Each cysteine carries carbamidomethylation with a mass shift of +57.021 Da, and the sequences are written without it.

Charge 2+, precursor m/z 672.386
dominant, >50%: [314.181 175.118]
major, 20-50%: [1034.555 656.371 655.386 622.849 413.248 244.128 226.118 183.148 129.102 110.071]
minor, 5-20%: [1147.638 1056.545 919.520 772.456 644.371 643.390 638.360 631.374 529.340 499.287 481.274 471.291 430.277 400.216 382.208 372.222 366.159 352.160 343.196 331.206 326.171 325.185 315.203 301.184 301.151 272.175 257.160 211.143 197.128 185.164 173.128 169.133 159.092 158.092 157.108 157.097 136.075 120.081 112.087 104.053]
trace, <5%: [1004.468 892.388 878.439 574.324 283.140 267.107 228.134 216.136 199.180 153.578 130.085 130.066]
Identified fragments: y1 +R (175.12), y5 (529.34), y6 +D (644.37), y7 +K (772.46), y8 +F (919.52), y9 +D (1034.56), y10 +I (1147.64), y10²⁺ (574.32), y11²⁺ +P (622.85), b2 +VP (197.13), y1-H2O (157.11), y1-NH3 (158.09), a2 (169.13), PID internal (326.17), Imm-R-NH3 (112.09), Imm-F (120.08)
Possible identities:
1. VPIDFKDAGLLR, confident
Molecular formula: C62H102N16O17 | Explained intensity: 32% | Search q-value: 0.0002 | Source protein: Small ribosomal subunit protein bS18 (rpsR, A0A0K2G8B0) | Position in protein: 25-36 | Species: Nitrospira moscoviensis | Order taken from the database: A8-L11

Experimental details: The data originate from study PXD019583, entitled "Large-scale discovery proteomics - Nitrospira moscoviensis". Taxon: Nitrospira moscoviensis. The sample: run type: fraction series; strain: M-1; genome: NZ_CP011801.1; material: cells; medium: NOB mineral salts medium with nitrite; setting: membrane bioreactor, steady state; extract: soluble protein fraction, high pH reversed-phase fractionated; fraction: high pH fraction 6. The sample was digested using trypsin. Instrument = Q Exactive.